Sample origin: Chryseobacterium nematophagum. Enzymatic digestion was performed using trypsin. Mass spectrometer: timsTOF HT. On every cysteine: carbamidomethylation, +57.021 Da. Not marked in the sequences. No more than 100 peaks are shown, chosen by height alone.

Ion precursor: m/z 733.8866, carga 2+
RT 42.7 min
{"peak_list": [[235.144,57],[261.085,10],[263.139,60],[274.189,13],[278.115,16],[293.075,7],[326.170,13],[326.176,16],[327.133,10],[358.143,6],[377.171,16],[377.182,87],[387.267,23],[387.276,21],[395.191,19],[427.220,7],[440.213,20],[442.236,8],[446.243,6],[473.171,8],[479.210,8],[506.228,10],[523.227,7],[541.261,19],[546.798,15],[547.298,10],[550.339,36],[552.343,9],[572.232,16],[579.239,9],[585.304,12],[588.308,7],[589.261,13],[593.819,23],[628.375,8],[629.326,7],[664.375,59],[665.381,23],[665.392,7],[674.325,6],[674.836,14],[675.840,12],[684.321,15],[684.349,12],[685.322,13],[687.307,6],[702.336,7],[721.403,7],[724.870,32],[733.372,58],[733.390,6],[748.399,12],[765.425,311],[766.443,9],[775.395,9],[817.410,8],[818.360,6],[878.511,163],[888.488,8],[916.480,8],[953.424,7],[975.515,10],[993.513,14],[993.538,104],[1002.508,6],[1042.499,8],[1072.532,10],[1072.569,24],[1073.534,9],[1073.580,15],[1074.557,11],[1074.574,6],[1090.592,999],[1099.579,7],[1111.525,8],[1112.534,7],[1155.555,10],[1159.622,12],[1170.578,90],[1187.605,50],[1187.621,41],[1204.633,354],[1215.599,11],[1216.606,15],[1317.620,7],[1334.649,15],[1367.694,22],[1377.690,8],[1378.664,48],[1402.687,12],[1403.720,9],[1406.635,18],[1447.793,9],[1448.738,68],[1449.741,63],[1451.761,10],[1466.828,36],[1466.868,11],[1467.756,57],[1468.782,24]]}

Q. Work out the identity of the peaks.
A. 274.189 [y(2) +VR] | 387.267 [y(3) +I] | 550.339 [y(4) +Y] | 664.375 [y(5) +N] | 765.425 [y(6) +T] | 878.511 [y(7) +I] | 993.538 [y(8) +D] | 1090.592 [y(9) +P] | 1204.633 [y(10) +N] | 1367.694 [y(11) +Y] | 684.349 [y(11)++] | 263.139 [b(2) +VY] | 377.182 [b(3) +N] | 589.261 [b(5) +PD] | 748.399 [y(6)-NH3] | 1072.569 [y(9)-H2O] | 1187.605 [y(10)-NH3] | 593.819 [y(10)-H2O++] | 572.232 [b(5)-NH3] | 235.144 [a(2)] | 278.115 [int. YN] | 326.170 [int. PDI] | 327.133 [int. NPD] | 427.220 [int. PDIT] | 440.213 [int. NPDI] | 541.261 [int. PDITN] | 665.381 [y(5) M+1] | 1073.580 [y(9)-H2O M+1] | 1074.574 [y(9)-H2O M+2]

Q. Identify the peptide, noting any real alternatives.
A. VYNPDITNYIVR (0.99)

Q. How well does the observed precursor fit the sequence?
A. Using the theoretical m/z of 733.8855, one obtains an error of +1.4 ppm.

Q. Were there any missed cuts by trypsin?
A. None were missed.

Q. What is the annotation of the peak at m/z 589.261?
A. The ion observed at m/z 589.261 is b(5). It represents the first 5 residues (VYNPD), charge 1+.